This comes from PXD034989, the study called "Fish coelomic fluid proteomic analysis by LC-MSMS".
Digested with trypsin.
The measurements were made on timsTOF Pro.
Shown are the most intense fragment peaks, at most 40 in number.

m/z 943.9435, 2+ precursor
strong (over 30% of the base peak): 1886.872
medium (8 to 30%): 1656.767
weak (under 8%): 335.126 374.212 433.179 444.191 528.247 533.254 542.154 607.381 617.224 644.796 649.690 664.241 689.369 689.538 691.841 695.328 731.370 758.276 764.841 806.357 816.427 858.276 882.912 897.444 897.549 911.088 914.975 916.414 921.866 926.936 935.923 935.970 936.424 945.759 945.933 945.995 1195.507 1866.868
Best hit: MVSDINGSWHNLEGAEK (90%)
Modified residues: none
Molecular formula: C80H123N23O28S
Mass error: +5.1 ppm
Explained intensity: 70%
Bond coverage: 5 of 16
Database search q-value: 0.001
Residues the ladder does not order: M1-V2, S3-D4, I5-W9, H10-L12, E13-A15, E16-K17
Ions assigned:
533.254: y5
897.444: y8
1656.767: y15
433.179: b4
806.357: b15^2+
528.247: b5-18
1886.872: precursor